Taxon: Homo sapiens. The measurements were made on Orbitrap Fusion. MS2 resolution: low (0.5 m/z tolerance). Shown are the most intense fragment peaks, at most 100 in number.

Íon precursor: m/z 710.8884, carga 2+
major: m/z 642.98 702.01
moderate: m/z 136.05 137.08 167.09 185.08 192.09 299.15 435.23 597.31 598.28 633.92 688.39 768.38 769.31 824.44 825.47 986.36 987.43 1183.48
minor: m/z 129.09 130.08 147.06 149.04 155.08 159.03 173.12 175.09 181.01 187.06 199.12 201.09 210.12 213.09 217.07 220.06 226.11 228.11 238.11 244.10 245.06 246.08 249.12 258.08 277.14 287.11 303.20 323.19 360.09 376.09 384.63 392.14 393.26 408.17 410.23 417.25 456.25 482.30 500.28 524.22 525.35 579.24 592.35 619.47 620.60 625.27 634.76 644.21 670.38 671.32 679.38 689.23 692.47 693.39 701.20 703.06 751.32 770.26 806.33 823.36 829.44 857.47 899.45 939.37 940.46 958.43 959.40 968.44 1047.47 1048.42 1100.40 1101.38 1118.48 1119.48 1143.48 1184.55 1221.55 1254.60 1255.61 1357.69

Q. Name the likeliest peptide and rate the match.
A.
1) R(+10)APFDLFENR(+10)K(+8) | secure

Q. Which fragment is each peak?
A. 137.08 (y1-H2O), 155.08 (y1), 210.12 (a2), 220.06 (b2-H2O), 238.11 (b2), 303.20 (y2-H2O), 417.25 (y3-H2O), 435.23 (y3), 579.24 (b5-H2O), 592.35 (y9 2+), 597.31 (b5), 598.28 (b5 isotope), 633.92 (b10 2+), 702.01 (precursor-H2O 2+), 806.33 (y6-H2O), 824.44 (y6), 825.47 (y6 isotope), 857.47 (b7), 958.43 (a8), 968.44 (b8-H2O), 986.36 (b8), 987.43 (b8 isotope), 1100.40 (b9), 1254.60 (y10), 1255.61 (y10 isotope)

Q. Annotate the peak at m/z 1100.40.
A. Peak m/z 1100.40 -> b9: the first 9 residues (RAPFDLFEN), charge 1+.

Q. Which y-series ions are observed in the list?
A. y1, y3, y6, y9 and y10.

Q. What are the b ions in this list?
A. b2, b5, b7, b8, b9 and b10.

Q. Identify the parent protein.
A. Heat shock protein HSP 90-alpha (HSP90AA1, P07900), residues 346 to 356.